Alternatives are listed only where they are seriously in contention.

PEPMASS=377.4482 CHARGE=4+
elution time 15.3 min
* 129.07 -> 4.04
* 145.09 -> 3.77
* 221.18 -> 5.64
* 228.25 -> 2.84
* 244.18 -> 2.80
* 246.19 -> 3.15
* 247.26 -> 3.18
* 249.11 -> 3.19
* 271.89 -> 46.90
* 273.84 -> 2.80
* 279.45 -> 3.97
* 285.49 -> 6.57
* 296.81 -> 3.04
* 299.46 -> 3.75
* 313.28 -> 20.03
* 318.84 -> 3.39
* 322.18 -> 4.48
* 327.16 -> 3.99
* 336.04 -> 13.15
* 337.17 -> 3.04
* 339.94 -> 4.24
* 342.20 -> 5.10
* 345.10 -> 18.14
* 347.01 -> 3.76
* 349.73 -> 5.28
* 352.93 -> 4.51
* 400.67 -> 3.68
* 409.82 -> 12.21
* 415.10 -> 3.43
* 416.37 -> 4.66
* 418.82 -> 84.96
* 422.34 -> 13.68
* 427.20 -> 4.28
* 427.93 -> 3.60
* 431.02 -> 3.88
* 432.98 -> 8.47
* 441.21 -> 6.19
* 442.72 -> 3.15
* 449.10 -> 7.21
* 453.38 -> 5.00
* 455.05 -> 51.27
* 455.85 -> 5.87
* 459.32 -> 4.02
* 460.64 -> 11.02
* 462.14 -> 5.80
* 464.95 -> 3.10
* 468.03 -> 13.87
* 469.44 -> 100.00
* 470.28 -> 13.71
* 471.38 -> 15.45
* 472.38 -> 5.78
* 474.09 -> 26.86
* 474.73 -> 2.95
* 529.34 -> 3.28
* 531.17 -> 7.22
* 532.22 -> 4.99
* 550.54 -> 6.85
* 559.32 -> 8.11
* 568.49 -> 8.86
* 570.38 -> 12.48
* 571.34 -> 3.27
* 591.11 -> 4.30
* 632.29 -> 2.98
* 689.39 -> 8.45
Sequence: SGVKVVTFC[Carbamidomethyl]GHTSK
Estimated confidence: 0.99
Chemical formula: C65H107N19O20S; Precursor error: -1.6 ppm; Bond coverage: 9 of 13; Protein match: Complement C1q subcomponent subunit C (C1QC, P02747); Taxon: Homo sapiens; Residues the ladder does not order: G10-K14
Peak identities: 529.34 y5; 689.39 y6; 418.82 y7(2+); 469.44 y8(2+); 313.28 y8(3+); 568.49 y10(2+); 422.34 y11(3+); 455.05 y12(3+); 474.09 y13(3+); 145.09 b2; 244.18 b3; 471.38 b5; 570.38 b6; 559.32 y10-H2O(2+); 409.82 b8(2+) or y7-H2O(2+); 571.34 b6+i

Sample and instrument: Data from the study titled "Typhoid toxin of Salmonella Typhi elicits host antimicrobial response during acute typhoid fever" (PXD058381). Source species: Homo sapiens. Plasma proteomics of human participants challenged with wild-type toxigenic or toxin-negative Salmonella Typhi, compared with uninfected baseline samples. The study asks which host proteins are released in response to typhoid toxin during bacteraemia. Sample details: material: blood plasma, immunodepleted of 14 abundant proteins. The proteins underwent trypsin digestion. For these measurements the instrument was LTQ Orbitrap Elite and fragmentation was done by CID. Expect fragment mass errors of up to 0.5 m/z.